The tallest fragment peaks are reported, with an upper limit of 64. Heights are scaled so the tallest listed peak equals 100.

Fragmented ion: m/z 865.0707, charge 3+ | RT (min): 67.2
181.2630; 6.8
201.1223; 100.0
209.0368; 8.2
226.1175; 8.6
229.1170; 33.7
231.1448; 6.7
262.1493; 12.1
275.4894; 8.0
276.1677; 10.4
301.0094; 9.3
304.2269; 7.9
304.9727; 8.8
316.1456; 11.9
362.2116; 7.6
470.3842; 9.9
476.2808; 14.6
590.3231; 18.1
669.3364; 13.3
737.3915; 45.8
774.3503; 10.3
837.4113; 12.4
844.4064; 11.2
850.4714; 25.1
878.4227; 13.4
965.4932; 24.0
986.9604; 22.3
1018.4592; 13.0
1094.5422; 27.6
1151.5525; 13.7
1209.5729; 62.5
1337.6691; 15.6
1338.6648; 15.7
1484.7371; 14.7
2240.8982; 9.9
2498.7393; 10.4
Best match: DLSNKSEM[+15.9949]STFKDEDIFNTISR, very high, 99%
Formula: C109H173N29O42S
Calculated monoisotopic mass: 2592.2014 Da
Explained intensity: 73%
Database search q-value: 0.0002
From protein: Putative dihem cytochrome c (NITMOv2_0741, A0A0K2G990)
Protein's organism: Nitrospira moscoviensis
Residues whose order the peaks leave open: D1-L2, N4-K5, S6-E7, M8-T10, T19-I20, S21-R22
Fragment ions:
- a2, 201.1223
- b2, 229.1170
- y2, 262.1493
- internal-FK, 276.1677
- b3, 316.1456
- y4, 476.2808
- y5, 590.3231
- y11++, 669.3364
- y6, 737.3915
- b7, 774.3503
- y7, 850.4714
- y8, 965.4932
- y17++, 1018.4592
- y9, 1094.5422
- y10, 1209.5729
- y11, 1337.6691
- y11 M+1, 1338.6648
- y12, 1484.7371

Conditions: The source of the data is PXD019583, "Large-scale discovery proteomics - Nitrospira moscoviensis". Taxonomy: Nitrospira moscoviensis. Recorded for this sample: run type: fraction series; strain: M-1; genome: NZ_CP011801.1; material: cells; medium: NOB mineral salts medium with nitrite; setting: membrane bioreactor, steady state; extract: soluble protein fraction, high pH reversed-phase fractionated; fraction: high pH fraction 5. Peptides were generated by digestion with trypsin. MS instrument: Q Exactive.